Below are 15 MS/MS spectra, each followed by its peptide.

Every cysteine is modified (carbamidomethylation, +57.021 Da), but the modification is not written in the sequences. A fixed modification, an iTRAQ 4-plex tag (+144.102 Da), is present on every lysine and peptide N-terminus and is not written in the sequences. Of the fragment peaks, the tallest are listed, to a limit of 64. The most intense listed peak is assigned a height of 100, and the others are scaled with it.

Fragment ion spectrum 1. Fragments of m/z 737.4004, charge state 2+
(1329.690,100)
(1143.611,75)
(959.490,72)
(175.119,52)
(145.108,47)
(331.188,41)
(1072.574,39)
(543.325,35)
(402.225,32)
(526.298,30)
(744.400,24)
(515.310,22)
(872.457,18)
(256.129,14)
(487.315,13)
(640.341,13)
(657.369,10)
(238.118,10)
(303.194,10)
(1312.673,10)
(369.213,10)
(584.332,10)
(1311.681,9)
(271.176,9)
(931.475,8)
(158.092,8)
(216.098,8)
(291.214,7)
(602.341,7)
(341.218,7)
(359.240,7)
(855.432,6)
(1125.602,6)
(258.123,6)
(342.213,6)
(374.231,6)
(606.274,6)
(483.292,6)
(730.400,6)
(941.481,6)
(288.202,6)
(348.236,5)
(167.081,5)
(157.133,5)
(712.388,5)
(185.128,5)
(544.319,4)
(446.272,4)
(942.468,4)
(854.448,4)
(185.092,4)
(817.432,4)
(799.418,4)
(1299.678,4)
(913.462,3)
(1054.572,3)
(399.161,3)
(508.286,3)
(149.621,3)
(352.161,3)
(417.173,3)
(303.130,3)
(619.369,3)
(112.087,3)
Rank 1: WALSQSNPSALR
Confidence: confident
PTMs: only the fixed ones
Monoisotopic mass: 1472.7858 Da
Stretches of unproven order: none
Ions assigned: 112.087 imm R-NH3 | 145.108 tag ion | 157.133 AL-CO internal | 158.092 y1-NH3 | 167.081 PS-H2O internal | 175.119 y1 | 185.092 PS internal | 185.128 AL internal | 216.098 SQ internal | 238.118 PSA-H2O internal | 256.129 PSA internal | 271.176 y2-NH3 | 288.202 y2 | 303.130 SQS internal | 303.194 a1 | 331.188 b1 | 342.213 y3-NH3 | 359.240 y3 | 369.213 PSAL internal | 374.231 a2 | 402.225 b2 | 417.173 SQSN internal | 446.272 y4 | 487.315 a3 | 515.310 b3 | 526.298 y5-NH3 | 543.325 y5 | 584.332 b4-H2O | 602.341 b4 | 640.341 y6-NH3 | 657.369 y6 | 712.388 b5-H2O | 730.400 b5 | 744.400 y7 | 799.418 b6-H2O | 817.432 b6 | 854.448 y8-H2O | 855.432 y8-NH3 | 872.457 y8 | 913.462 b7-H2O | 931.475 b7 | 941.481 y9-H2O | 942.468 y9-NH3 | 959.490 y9 | 1054.572 y10-H2O | 1072.574 y10 | 1125.602 y11-H2O | 1143.611 y11 | 1299.678 b11

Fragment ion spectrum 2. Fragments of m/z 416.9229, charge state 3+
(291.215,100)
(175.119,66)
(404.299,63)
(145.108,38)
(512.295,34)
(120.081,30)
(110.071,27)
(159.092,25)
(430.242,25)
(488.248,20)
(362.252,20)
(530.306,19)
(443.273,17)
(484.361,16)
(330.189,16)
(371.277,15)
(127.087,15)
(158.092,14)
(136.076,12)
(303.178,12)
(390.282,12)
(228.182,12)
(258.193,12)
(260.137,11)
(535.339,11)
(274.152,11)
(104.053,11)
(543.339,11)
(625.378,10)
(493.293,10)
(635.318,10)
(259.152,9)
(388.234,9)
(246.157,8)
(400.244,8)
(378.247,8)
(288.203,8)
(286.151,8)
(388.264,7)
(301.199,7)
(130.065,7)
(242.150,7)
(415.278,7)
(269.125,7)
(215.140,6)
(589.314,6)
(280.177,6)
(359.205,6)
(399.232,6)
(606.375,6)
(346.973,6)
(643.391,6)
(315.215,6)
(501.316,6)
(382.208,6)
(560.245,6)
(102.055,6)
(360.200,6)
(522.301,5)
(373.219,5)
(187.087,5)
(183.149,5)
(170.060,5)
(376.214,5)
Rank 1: NALSLAMLK
Confidence: confident
PTMs: only the fixed ones
Monoisotopic mass: 1247.7515 Da
Stretches of unproven order: none
Ions assigned: 104.053 imm M | 145.108 tag ion | 259.152 b1 | 291.215 y1 | 330.189 b2 | 404.299 y2 | 415.278 a3 | 443.273 b3 | 512.295 b4-H2O | 530.306 b4 | 535.339 y3 | 606.375 y4 | 625.378 b5-H2O | 643.391 b5

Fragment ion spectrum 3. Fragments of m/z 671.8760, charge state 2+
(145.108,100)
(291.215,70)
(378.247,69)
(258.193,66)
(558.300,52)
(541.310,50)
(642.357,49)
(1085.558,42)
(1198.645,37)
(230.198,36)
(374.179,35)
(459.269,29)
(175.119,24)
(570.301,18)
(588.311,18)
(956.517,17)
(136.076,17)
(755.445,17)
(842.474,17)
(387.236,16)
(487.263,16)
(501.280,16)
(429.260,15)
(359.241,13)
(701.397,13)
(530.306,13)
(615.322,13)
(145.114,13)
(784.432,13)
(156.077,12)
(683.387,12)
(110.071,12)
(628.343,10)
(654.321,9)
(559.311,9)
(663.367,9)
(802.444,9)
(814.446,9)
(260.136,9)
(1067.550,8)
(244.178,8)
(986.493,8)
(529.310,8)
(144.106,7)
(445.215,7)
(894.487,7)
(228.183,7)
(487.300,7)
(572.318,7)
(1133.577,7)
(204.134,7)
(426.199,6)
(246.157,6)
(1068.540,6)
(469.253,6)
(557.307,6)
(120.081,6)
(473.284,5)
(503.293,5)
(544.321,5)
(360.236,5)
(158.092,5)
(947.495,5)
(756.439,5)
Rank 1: IENSLTYSK
Confidence: confident
PTMs: only the fixed ones
Monoisotopic mass: 1341.7384 Da
Stretches of unproven order: none
Ions assigned: 136.076 imm Y | 145.108 tag ion | 230.198 a1 | 258.193 b1 | 291.215 y1 | 359.241 a2 | 360.236 y2-H2O | 378.247 y2 | 387.236 b2 | 473.284 a3 | 501.280 b3 | 541.310 y3 | 570.301 b4-H2O | 588.311 b4 | 642.357 y4 | 663.367 p-NH3++ | 683.387 b5-H2O | 701.397 b5 | 755.445 y5 | 784.432 b6-H2O | 802.444 b6 | 842.474 y6 | 947.495 b7-H2O | 956.517 y7 | 1067.550 y8-H2O | 1068.540 y8-NH3 | 1085.558 y8

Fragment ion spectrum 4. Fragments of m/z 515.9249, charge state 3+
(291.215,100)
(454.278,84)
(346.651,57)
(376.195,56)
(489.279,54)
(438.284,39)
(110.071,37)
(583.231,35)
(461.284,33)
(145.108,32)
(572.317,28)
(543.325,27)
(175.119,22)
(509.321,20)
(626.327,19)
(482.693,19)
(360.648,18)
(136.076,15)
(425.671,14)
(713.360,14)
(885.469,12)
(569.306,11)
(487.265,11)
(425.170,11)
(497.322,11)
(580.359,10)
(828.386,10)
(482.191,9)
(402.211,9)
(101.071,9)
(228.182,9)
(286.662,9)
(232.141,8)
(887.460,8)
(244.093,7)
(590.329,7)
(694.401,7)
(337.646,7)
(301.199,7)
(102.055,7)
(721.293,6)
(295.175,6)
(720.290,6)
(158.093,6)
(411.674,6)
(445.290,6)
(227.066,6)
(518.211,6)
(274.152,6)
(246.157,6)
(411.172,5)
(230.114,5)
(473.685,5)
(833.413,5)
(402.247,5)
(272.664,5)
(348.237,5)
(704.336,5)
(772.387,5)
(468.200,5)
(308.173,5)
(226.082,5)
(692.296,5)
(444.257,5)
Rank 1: SSGLTQDSGDYK
Confidence: confident
PTMs: only the fixed ones
Monoisotopic mass: 1544.7562 Da
Stretches of unproven order: S2-G3
Ions assigned: 101.071 imm Q | 136.076 imm Y | 145.108 tag ion | 232.141 b1 | 291.215 y1 | 376.195 b3 | 454.278 y2 | 461.284 a4 | 489.279 b4 | 569.306 y3 | 572.317 b5-H2O | 590.329 b5 | 626.327 y4 | 713.360 y5 | 828.386 y6 | 833.413 b7

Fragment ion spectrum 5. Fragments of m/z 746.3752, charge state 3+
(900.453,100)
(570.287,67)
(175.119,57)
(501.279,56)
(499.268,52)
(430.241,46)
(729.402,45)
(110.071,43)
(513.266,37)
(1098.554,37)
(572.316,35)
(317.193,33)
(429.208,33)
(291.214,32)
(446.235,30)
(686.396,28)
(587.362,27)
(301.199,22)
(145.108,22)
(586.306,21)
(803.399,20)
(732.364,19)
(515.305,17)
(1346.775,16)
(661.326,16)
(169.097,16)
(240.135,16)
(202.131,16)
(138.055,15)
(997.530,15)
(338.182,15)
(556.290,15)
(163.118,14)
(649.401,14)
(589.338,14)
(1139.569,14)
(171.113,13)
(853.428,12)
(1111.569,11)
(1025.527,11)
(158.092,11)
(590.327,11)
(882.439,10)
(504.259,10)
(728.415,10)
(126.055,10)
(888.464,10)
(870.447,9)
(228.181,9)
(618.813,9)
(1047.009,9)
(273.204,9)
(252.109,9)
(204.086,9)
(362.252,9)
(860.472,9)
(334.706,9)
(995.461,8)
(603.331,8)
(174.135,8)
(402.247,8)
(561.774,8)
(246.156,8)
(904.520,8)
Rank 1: GASSRPTSHNPTPAASQPSSR
Confidence: confident
PTMs: only the fixed ones
Monoisotopic mass: 2236.1067 Da
Stretches of unproven order: A2-R5, P6-S8, S16-Q17, P18-S20
Ions assigned: 110.071 imm H | 145.108 tag ion | 158.092 y1-NH3 | 169.097 PA internal | 174.135 a1 | 175.119 y1 | 202.131 b1 | 240.135 PAA internal | 252.109 HN internal | 429.208 y4-NH3 | 446.235 y4 | 504.259 b9-H2O++ | 513.266 b9++ | 561.774 b10-NH3++ | 570.287 b10++ | 586.306 b5-NH3 | 603.331 b5 | 618.813 b11++ | 661.326 y6 | 732.364 y7 | 803.399 y8 | 860.472 a8 | 870.447 b8-H2O | 882.439 y9-H2O | 888.464 b8 | 900.453 y9 | 997.530 a9 | 1025.527 b9 | 1098.554 y11 | 1111.569 a10 | 1139.569 b10

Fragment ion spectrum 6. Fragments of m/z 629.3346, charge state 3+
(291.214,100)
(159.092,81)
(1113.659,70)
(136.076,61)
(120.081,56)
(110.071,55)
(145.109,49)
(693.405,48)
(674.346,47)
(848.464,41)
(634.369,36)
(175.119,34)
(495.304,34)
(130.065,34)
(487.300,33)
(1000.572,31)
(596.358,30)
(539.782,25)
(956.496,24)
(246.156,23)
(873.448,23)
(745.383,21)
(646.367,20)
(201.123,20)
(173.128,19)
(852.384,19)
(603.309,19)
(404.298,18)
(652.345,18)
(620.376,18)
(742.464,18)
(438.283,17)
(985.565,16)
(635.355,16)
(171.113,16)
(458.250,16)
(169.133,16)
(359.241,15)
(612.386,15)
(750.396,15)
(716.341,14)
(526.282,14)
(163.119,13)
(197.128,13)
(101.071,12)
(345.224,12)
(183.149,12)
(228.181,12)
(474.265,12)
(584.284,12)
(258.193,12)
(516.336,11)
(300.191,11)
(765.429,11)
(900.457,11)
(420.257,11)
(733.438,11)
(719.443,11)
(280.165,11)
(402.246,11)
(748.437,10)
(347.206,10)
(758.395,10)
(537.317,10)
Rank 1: TVEEAAQLALDYM[+15.9949]K
Confidence: confident
PTMs: oxidation on M13
Monoisotopic mass: 1884.9747 Da
Stretches of unproven order: A9-L10, D11-M13
Ions assigned: 101.071 imm Q | 136.076 imm Y | 145.109 tag ion | 246.156 b1 | 291.214 y1 | 345.224 b2 | 474.265 b3 | 537.317 y3-CH4SO | 584.284 y3-NH3 | 603.309 b4 | 652.345 y4-CH4SO | 674.346 b5 | 716.341 y4 | 745.383 b6 | 765.429 y5-CH4SO | 873.448 b7 | 900.457 y6

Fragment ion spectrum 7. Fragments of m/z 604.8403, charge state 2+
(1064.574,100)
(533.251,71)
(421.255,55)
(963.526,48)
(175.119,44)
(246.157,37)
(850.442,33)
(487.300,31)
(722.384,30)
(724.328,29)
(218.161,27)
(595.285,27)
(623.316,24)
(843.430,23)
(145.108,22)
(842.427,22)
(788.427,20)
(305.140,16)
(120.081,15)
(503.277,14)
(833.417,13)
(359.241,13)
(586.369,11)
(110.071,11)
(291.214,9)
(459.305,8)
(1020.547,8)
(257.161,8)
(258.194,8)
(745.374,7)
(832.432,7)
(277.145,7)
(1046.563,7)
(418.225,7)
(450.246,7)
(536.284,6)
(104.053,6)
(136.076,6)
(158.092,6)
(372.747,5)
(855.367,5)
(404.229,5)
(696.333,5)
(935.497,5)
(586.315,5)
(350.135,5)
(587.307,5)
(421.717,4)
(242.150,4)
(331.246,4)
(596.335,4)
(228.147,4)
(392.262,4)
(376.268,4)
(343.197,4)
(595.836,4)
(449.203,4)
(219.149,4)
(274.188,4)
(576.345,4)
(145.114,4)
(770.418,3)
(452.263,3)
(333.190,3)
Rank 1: TIQVSDFVR
Confidence: confident
PTMs: only the fixed ones
Monoisotopic mass: 1207.6683 Da
Stretches of unproven order: none
Ions assigned: 120.081 imm F | 145.108 tag ion | 158.092 y1-NH3 | 175.119 y1 | 218.161 a1 | 242.150 IQ internal | 246.157 b1 | 257.161 y2-NH3 | 274.188 y2 | 331.246 a2 | 350.135 SDF internal | 359.241 b2 | 404.229 y3-NH3 | 421.255 y3 | 449.203 VSDF internal | 459.305 a3 | 487.300 b3 | 536.284 y4 | 586.369 b4 | 595.836 p-H2O++ | 596.335 p-H2O++ iso1 | 623.316 y5 | 722.384 y6 | 770.418 b6-H2O | 788.427 b6 | 832.432 y7-H2O | 833.417 y7-NH3 | 850.442 y7 | 935.497 b7 | 963.526 y8

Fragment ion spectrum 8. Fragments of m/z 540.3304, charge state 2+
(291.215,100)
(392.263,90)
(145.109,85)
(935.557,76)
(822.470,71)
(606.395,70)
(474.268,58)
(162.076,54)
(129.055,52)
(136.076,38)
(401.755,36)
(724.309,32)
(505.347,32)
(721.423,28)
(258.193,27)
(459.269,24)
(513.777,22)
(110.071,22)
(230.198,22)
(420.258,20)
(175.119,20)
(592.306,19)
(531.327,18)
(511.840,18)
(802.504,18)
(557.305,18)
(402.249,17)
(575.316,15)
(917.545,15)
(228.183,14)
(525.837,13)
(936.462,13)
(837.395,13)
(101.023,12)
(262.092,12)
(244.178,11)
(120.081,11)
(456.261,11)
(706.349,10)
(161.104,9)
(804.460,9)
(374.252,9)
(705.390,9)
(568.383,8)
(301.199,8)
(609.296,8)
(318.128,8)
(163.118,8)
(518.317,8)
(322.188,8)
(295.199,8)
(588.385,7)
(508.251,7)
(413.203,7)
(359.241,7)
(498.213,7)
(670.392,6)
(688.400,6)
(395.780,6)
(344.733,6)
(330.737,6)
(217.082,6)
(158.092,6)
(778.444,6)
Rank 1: LTDTLTK
Confidence: confident
PTMs: only the fixed ones
Monoisotopic mass: 1078.6478 Da
Stretches of unproven order: none
Ions assigned: 145.109 tag ion | 217.082 TD internal | 230.198 a1 | 258.193 b1 | 291.215 y1 | 318.128 TDT internal | 359.241 b2 | 374.252 y2-H2O | 392.263 y2 | 456.261 b3-H2O | 474.268 b3 | 505.347 y3 | 531.327 p-H2O++ | 557.305 b4-H2O | 575.316 b4 | 588.385 y4-H2O | 606.395 y4 | 670.392 b5-H2O | 688.400 b5 | 721.423 y5 | 804.460 y6-H2O | 822.470 y6

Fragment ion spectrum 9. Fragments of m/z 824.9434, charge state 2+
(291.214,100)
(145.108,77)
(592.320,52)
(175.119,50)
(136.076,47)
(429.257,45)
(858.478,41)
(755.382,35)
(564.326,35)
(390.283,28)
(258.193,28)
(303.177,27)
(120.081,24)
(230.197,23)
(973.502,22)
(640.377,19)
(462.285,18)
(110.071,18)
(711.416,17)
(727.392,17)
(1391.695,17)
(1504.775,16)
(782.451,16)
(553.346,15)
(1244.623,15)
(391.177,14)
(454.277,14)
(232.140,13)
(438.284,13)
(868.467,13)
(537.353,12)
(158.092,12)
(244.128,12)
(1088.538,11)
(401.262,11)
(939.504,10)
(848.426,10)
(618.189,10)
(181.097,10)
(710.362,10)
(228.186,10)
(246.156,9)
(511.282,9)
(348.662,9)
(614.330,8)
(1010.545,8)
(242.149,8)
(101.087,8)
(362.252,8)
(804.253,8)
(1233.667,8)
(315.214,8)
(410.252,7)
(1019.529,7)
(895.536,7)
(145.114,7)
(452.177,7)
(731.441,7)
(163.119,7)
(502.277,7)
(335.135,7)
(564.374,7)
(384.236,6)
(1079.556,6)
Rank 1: LFGVDDGSLQQVAR
Confidence: confident
PTMs: only the fixed ones
Monoisotopic mass: 1647.8702 Da
Stretches of unproven order: S8-V12
Ions assigned: 120.081 imm F | 145.108 tag ion | 158.092 y1-NH3 | 175.119 y1 | 230.197 a1 | 246.156 y2 | 258.193 b1 | 462.285 b3 | 848.426 b7 | 858.478 y8 | 973.502 y9 | 1088.538 y10 | 1244.623 y12 | 1391.695 y13

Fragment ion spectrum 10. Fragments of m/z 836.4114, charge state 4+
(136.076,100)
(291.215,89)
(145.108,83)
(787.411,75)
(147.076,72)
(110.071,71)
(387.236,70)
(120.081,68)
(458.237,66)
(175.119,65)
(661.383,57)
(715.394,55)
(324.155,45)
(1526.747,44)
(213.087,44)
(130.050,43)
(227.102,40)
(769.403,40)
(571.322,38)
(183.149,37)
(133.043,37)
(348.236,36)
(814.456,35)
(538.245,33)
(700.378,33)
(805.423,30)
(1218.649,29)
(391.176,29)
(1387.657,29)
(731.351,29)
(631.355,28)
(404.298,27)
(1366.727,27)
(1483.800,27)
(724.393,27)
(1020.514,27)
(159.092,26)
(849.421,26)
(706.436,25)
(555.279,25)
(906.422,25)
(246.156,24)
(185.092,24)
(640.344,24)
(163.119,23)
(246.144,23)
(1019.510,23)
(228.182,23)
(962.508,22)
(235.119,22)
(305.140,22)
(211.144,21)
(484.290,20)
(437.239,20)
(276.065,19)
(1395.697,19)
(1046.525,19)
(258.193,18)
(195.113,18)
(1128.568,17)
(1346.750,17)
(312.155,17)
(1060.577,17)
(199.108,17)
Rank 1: IEPFSSPPELPDVMKPQDSGGSANEQAVQ
Confidence: fairly confident
PTMs: only the fixed ones
Monoisotopic mass: 3341.6329 Da
Stretches of unproven order: P7-E9, L10-A27
Ions assigned: 120.081 imm F | 130.050 y1-NH3 | 145.108 tag ion | 147.076 y1 | 246.144 y2 | 258.193 b1 | 312.155 PDV internal | 324.155 PPE internal | 387.236 b2 | 437.239 PPEL internal | 484.290 b3 | 631.355 b4 | 700.378 b5-H2O | 715.394 PDVMK internal | 787.411 b6-H2O | 805.423 b6 | 1128.568 b9

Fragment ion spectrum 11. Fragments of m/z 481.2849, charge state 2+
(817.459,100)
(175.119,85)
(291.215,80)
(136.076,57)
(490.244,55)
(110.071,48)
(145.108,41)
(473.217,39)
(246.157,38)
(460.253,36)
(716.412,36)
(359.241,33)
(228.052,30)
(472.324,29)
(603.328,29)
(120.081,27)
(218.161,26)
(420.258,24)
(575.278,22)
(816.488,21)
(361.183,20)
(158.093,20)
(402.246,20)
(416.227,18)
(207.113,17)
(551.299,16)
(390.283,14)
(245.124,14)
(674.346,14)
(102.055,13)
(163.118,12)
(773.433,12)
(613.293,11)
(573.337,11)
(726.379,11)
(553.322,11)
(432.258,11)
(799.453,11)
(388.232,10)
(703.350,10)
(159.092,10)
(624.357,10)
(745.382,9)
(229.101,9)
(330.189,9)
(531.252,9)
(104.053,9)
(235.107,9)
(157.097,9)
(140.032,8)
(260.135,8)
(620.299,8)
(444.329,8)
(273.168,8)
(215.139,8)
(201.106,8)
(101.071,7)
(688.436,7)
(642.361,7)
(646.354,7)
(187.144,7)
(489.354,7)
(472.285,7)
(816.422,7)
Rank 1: TILPMSR
Confidence: fairly confident
PTMs: only the fixed ones
Monoisotopic mass: 960.5548 Da
Stretches of unproven order: P4-S6
Ions assigned: 104.053 imm M | 145.108 tag ion | 158.093 y1-NH3 | 175.119 y1 | 218.161 a1 | 245.124 y2-NH3 | 246.157 b1 | 359.241 b2 | 444.329 a3 | 472.324 b3 | 473.217 y4-NH3 | 490.244 y4 | 603.328 y5 | 716.412 y6

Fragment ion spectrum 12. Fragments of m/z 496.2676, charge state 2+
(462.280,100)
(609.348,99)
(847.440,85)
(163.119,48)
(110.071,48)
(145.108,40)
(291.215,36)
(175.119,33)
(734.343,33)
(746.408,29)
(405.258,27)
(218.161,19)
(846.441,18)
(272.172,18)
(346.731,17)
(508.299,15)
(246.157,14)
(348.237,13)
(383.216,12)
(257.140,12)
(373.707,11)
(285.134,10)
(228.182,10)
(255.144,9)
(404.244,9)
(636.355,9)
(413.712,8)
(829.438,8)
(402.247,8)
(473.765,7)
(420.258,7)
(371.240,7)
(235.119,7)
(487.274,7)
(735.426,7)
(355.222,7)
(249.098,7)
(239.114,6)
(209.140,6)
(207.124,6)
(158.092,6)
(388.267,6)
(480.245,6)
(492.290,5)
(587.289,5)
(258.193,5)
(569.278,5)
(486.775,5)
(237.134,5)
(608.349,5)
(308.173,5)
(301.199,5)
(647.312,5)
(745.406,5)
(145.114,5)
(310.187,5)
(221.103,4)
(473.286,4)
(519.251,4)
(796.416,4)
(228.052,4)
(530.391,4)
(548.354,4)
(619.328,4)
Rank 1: LSQSQER
Confidence: fairly confident
PTMs: only the fixed ones
Monoisotopic mass: 990.5216 Da
Stretches of unproven order: S4-E6
Ions assigned: 145.108 tag ion | 158.092 y1-NH3 | 175.119 y1 | 258.193 b1 | 473.286 b3 | 519.251 y4 | 647.312 y5 | 734.343 y6

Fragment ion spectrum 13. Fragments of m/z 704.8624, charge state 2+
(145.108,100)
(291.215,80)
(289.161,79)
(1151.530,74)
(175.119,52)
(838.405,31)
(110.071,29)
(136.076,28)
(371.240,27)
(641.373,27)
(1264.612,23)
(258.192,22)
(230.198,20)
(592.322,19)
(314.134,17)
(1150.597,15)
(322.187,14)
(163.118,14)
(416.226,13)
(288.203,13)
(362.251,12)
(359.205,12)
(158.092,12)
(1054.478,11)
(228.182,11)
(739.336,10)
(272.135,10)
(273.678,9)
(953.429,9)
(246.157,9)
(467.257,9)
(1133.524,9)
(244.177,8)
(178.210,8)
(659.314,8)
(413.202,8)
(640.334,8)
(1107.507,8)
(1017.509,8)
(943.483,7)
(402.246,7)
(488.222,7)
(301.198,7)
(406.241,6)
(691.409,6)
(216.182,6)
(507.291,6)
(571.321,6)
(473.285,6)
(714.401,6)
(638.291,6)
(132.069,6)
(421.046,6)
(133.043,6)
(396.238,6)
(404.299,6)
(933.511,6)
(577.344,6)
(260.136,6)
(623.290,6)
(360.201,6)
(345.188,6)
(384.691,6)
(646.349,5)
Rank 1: LPTDVTAYDNR
Confidence: confident
PTMs: only the fixed ones
Monoisotopic mass: 1407.7116 Da
Stretches of unproven order: A7-D9
Ions assigned: 136.076 imm Y | 145.108 tag ion | 158.092 y1-NH3 | 175.119 y1 | 230.198 a1 | 258.192 b1 | 272.135 y2-NH3 | 289.161 y2 | 314.134 PTD internal | 413.202 PTDV internal | 571.321 b4 | 638.291 y5 | 739.336 y6 | 838.405 y7 | 953.429 y8 | 1054.478 y9 | 1133.524 y10-H2O | 1151.530 y10

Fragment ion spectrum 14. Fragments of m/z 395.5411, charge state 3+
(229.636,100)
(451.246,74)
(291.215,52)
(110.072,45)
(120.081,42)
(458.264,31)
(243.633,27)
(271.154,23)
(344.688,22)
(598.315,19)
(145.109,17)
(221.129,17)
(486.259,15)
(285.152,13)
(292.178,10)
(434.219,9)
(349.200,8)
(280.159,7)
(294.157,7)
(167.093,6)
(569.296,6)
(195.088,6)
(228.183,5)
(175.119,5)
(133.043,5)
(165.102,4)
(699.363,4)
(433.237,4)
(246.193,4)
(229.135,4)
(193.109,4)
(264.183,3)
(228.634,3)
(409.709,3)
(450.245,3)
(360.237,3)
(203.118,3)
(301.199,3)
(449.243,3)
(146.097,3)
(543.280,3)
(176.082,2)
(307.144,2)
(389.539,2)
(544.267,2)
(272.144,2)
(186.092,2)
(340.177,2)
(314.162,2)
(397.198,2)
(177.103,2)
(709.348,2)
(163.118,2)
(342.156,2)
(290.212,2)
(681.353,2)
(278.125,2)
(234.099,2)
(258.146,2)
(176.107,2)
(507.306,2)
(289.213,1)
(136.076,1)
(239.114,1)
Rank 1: FGHTFCK
Confidence: confident
PTMs: only the fixed ones
Monoisotopic mass: 1183.6052 Da
Stretches of unproven order: none
Ions assigned: 110.072 imm H | 120.081 imm F | 133.043 imm C(cam) | 145.109 tag ion | 167.093 GH-CO internal | 195.088 GH internal | 239.114 HT internal | 243.633 b3++ | 264.183 a1 | 285.152 b4-H2O++ | 291.215 y1 | 292.178 b1 | 294.157 b4++ | 349.200 b2 | 389.539 p-H2O+++ | 409.709 y5-H2O++ | 433.237 y2-H2O | 434.219 y2-NH3 | 451.246 y2 | 458.264 a3 | 486.259 b3 | 569.296 b4-H2O | 598.315 y3 | 681.353 y4-H2O | 699.363 y4

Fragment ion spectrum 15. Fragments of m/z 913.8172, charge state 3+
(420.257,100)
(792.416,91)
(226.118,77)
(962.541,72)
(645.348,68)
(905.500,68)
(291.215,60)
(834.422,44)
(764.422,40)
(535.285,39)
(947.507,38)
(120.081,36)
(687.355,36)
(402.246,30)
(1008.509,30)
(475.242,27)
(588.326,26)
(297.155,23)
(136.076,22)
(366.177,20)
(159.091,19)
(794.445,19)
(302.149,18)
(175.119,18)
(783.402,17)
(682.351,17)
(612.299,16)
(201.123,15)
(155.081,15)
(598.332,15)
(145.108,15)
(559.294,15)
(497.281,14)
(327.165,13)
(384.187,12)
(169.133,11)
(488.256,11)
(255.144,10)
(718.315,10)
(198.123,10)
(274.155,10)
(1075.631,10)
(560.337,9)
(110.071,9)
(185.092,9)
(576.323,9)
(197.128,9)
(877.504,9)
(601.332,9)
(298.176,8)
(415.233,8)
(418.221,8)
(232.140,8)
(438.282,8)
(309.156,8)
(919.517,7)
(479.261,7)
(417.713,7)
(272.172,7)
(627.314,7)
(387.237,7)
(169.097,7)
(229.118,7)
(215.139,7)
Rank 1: TGANAQFLPGFLMGDLPAPVTPQPR
Confidence: confident
PTMs: only the fixed ones
Monoisotopic mass: 2738.4336 Da
Stretches of unproven order: T1-N4, P9-D15, P17-A18, P19-V20, P22-Q23
Ions assigned: 120.081 imm F | 145.108 tag ion | 175.119 y1 | 255.144 y2-NH3 | 272.172 y2 | 298.176 PVT internal | 302.149 PGF internal | 309.156 TPQ-H2O internal | 327.165 TPQ internal | 415.233 FLPG internal | 488.256 b4 | 497.281 y4 | 559.294 b5 | 598.332 y5 | 687.355 b6 | 794.445 y7 | 834.422 b7 | 919.517 a8 | 947.507 b8 | 962.541 y9 | 1075.631 y10

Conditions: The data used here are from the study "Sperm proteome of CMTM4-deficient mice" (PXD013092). The sample originates from Mus musculus. Recorded for this sample: material: sperm; itraq mix: Cmtm4 knockout and wild type. Protease used: trypsin. Instrument for these spectra: Q Exactive.